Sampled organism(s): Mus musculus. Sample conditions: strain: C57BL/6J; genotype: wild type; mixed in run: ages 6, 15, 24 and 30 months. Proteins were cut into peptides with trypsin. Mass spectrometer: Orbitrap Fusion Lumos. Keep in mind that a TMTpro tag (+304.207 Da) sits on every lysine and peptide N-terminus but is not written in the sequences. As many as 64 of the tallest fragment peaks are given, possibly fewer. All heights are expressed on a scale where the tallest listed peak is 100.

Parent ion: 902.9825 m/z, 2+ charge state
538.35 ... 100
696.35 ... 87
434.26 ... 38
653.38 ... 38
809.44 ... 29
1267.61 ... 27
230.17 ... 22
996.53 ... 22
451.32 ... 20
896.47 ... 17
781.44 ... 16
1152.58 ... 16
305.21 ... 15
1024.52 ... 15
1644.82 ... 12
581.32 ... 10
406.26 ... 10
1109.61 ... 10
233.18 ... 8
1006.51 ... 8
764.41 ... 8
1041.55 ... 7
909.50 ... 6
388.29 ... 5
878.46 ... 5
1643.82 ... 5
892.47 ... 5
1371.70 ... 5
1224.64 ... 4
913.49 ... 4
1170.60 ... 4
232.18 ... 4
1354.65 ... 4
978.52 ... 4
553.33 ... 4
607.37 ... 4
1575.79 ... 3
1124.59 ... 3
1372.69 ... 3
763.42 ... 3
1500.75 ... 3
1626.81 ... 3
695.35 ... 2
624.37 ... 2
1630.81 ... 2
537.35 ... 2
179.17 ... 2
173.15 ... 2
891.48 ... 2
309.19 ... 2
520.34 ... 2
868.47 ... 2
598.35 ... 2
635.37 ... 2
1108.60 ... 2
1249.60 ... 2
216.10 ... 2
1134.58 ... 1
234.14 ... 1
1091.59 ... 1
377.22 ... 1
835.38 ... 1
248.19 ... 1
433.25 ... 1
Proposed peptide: EFDISQQN[Deamidated]SK
P(correct): 0.99
Elemental formula: C66[13C]14H127N15[15N]4O27; Precursor mass error: +0.3 ppm; Cleavages seen: 9 of 9; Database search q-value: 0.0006; Protein's organism: Mus musculus
Annotation: 216.10 -> internal SQ | 305.21 -> tag ion | 406.26 -> a1+ | 434.26 -> b1+ | 451.32 -> y1+ | 520.34 -> y2-H2O+ | 538.35 -> y2+ | 553.33 -> a2+ | 581.32 -> b2+ | 635.37 -> y3-H2O+ | 653.38 -> y3+ | 696.35 -> b3+ | 763.42 -> y4-H2O+ | 764.41 -> y4-NH3+ | 781.44 -> y4+ | 809.44 -> b4+ | 868.47 -> a5+ | 878.46 -> b5-H2O+ | 891.48 -> y5-H2O+ | 892.47 -> y5-NH3+ | 896.47 -> b5+ | 909.50 -> y5+ | 978.52 -> y6-H2O+ | 996.53 -> y6+ | 1006.51 -> b6-H2O+ | 1024.52 -> b6+ | 1091.59 -> y7-H2O+ | 1109.61 -> y7+ | 1124.59 -> a7+ | 1134.58 -> b7-H2O+ | 1152.58 -> b7+ | 1224.64 -> y8+ | 1249.60 -> b8-H2O+ | 1267.61 -> b8+ | 1354.65 -> b9+ | 1371.70 -> y9+